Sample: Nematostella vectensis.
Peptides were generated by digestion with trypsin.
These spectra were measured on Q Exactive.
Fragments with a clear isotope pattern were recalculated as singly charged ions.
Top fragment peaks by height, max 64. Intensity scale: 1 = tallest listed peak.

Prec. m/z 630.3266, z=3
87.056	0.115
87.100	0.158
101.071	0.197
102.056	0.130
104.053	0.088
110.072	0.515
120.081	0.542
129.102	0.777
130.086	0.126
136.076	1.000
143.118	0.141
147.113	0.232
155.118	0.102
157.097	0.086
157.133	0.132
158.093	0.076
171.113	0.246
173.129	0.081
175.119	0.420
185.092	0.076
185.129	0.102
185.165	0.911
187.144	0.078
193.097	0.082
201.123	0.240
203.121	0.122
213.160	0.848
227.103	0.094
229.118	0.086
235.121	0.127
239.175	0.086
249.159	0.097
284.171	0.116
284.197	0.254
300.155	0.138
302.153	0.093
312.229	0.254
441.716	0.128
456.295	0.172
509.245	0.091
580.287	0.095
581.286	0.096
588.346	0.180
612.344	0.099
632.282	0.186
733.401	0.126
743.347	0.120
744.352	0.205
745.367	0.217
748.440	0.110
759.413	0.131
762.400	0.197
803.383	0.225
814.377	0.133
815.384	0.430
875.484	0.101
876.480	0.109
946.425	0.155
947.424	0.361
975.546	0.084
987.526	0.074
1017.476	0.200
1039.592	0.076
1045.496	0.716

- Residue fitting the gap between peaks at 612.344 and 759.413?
  The gap equals 147.069 and corresponds to phenylalanine (F), which has a residue mass of 147.068.

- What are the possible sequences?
  1. NNRPYSAVDIFTNLHK	99%

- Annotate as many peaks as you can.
  87.056: a1
110.072: immonium H
120.081: immonium F
129.102: y1-H2O
130.086: y1-NH3
136.076: immonium Y
147.113: y1
193.097: b3++
284.171: y2
509.245: b9++
612.344: y5
759.413: y6
803.383: b7
987.526: y8
1017.476: b9

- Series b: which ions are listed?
  b3, b7 and b9.

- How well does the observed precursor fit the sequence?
  The expected m/z is 630.3270, making the error -0.6 ppm.

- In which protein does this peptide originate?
  Homologous-pairing protein 2 homolog (NEMVEDRAFT_v1g197451, A7RI40), residues 20 to 35.